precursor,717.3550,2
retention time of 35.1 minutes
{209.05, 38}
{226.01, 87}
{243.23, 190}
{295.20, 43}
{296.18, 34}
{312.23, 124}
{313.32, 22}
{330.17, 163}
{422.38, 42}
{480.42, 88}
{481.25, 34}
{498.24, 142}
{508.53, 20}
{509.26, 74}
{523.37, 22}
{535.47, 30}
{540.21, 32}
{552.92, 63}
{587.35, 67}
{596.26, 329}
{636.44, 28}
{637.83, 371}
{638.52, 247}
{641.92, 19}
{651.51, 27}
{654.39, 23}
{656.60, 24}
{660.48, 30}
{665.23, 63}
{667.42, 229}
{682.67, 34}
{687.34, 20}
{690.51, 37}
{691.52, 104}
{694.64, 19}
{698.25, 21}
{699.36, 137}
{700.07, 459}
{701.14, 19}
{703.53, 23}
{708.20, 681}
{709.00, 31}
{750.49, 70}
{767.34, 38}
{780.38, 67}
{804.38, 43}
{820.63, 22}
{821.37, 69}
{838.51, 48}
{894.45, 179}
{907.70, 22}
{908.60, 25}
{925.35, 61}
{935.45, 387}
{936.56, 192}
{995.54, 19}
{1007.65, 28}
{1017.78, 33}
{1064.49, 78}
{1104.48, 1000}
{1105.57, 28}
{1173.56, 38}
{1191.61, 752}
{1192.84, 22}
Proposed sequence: NQSPINLASSGW[+31.9898]K (90%)
Modifications: dioxidation on W12 | Chemical formula: C61H96N18O22 | Theoretical neutral mass: 1432.6947 Da | Precursor neutral mass: 1432.695 Da | Residues whose order the peaks leave open: S10-K13
Fragment annotation: [(226.01, "b2-NH3+"), (243.23, "b2+"), (312.23, "b3-H2O+"), (330.17, "b3+"), (509.26, "y4+"), (523.37, "b5-NH3+"), (540.21, "b5+"), (552.92, "y10++"), (596.26, "y5+"), (636.44, "b6-H2O+"), (654.39, "b6+"), (660.48, "y12++"), (667.42, "y6+"), (708.20, "p-H2O++"), (750.49, "b7-NH3+"), (767.34, "b7+"), (780.38, "y7+"), (821.37, "b8-NH3+"), (838.51, "b8+"), (894.45, "y8+"), (908.60, "b9-NH3+"), (925.35, "b9+"), (995.54, "b10-NH3+"), (1007.65, "y9+"), (1104.48, "y10+"), (1105.57, "y10+ isotope"), (1173.56, "y11-H2O+"), (1191.61, "y11+")]

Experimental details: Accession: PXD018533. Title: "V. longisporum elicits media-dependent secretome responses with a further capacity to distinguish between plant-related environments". organism=Verticillium longisporum. Sample details: strain: Vl43; material: culture supernatant (exoproteome); medium: simulated xylem medium; time: 4 days in test medium after 4 days pre-culture. For digestion, trypsin was used. Instrument: LTQ Orbitrap Velos, CID. Fragment tolerance: 0.5 m/z.